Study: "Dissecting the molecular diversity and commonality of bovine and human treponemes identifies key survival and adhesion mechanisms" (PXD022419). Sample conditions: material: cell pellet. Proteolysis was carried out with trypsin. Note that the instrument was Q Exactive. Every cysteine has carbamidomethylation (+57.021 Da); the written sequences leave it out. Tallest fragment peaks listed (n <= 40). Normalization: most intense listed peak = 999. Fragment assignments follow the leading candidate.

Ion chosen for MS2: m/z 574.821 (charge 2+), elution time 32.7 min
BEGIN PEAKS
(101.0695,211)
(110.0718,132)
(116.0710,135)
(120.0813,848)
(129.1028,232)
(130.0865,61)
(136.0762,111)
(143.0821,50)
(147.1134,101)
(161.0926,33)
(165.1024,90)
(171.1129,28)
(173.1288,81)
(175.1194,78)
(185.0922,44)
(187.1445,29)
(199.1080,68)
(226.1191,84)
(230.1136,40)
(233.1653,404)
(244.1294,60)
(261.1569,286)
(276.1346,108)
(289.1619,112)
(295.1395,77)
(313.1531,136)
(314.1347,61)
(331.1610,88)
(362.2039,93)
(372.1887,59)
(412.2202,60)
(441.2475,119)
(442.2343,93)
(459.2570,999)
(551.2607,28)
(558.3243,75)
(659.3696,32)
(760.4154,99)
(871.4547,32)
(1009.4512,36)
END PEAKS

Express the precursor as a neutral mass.
1147.627 Da, calculated as (m/z − 1.00728) × 2.

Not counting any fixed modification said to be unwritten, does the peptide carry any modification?
No modification to report.

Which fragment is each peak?
147.1134 y1+; 362.2039 y3+; 459.2570 y4+; 558.3243 y5+; 659.3696 y6+; 760.4154 y7+; 261.1569 b2+; 129.1028 y1-H2O+; 130.0865 y1-NH3+; 244.1294 y2-NH3+; 441.2475 y4-H2O+; 442.2343 y4-NH3+; 372.1887 b3-NH3+; 871.4547 b8-NH3+; 233.1653 a2+; 171.1129 int PT-CO; 199.1080 int PT; 230.1136 int QT; 276.1346 int FQ; 295.1395 int PTN-H2O; 313.1531 int PTN; 331.1610 int QTT; 412.2202 int VPTN; 101.0695 imm Q; 120.0813 imm F

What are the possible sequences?
IFQTTVPTNK
Assignment confidence: near certain

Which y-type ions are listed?
y1, y3, y4, y5, y6 and y7.

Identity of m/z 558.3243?
m/z 558.3243 corresponds to y5+, i.e. the last 5 residues (VPTNK), charge 1+.

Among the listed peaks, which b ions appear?
b2.